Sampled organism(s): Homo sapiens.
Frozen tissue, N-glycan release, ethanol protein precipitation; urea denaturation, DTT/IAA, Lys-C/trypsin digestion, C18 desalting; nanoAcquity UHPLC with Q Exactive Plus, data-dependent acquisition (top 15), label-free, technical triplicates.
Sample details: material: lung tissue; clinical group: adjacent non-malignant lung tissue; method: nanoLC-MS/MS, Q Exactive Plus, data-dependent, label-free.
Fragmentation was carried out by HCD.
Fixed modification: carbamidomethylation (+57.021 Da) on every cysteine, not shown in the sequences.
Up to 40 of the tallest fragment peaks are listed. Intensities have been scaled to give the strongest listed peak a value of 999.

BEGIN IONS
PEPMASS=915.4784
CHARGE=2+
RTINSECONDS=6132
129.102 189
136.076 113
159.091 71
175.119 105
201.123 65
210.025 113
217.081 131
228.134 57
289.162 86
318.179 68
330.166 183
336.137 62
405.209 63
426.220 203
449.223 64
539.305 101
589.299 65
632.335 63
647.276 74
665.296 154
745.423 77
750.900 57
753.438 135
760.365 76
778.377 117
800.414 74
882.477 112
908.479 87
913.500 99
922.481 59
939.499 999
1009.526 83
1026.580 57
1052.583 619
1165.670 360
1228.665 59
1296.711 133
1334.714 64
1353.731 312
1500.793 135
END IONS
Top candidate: TDIFGMLIGETLIHNR - 0.99
Chemical formula: C81H132N22O24S; Calculated monoisotopic mass: 1828.9506 Da; Explained intensity: 74%; Cleavages seen: 13 of 15; Protein match: Cytosolic phospholipase A2 (PLA2G4A, P47712); Species: Homo sapiens; Stretches of unproven order: T1-D2, T11-L12
Ions assigned: 175.119 [y1], 289.162 [y2], 426.220 [y3], 539.305 [y4], 753.438 [y6], 882.477 [y7], 939.499 [y8], 1052.583 [y9], 1165.670 [y10], 1296.711 [y11], 1353.731 [y12], 1500.793 [y13], 750.900 [y13++], 217.081 [b2], 330.166 [b3], 665.296 [b6], 778.377 [b7], 922.481 [y8-NH3], 760.365 [b7-H2O], 318.179 [int. IFG], 336.137 [int. FGM], 449.223 [int. IFGM]